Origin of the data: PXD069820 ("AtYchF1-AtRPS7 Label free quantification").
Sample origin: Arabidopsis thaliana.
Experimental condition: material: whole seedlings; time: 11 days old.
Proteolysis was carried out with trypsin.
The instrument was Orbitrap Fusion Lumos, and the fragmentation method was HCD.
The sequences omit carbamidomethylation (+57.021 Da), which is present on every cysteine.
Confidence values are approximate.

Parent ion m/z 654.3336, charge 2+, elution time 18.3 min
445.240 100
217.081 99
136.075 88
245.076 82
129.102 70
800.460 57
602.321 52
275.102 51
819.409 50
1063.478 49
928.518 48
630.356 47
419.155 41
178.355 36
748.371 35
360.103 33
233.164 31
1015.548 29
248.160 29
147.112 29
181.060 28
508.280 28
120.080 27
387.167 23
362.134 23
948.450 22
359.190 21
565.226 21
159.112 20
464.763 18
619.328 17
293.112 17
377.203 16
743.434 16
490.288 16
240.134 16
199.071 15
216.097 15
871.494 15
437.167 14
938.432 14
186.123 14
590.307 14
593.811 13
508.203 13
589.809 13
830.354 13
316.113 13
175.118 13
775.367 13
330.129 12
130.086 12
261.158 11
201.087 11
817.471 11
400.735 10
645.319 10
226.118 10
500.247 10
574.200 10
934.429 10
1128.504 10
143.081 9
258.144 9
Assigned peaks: [(129.102, "y1-H2O"), (130.086, "y1-NH3"), (136.075, "imm Y"), (147.112, "y1"), (186.123, "y2-H2O"), (216.097, "int SGA"), (275.102, "b2-H2O"), (293.112, "b2"), (362.134, "b3-H2O"), (400.735, "y9++"), (419.155, "b4-H2O"), (437.167, "b4"), (445.240, "y5"), (464.763, "y11++"), (500.247, "b11-H2O++"), (508.203, "b5"), (508.280, "y12++"), (565.226, "b6"), (589.809, "y13++"), (590.307, "y13++ isotope"), (630.356, "y7"), (645.319, "p-H2O++"), (743.434, "y8"), (800.460, "y9"), (871.494, "y10"), (928.518, "y11"), (1015.548, "y12")]
Potential peptides:
1. (ac)-SYSGAGLGKPGSGK (prob. 99%)
PTMs: acetylation on the N-terminus; Calculated mass: 1306.6517 Da; Mass error: +0.7 ppm; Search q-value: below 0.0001
Probably mixed in: DEDEAEEIETK, 2+, precursor 654.28. Ions: b2 245.076, y2 248.160, b3 360.103, y3 377.203, y4 490.288, y5 619.328, y6 748.371, y7 819.409, y8 948.450, y9 1063.478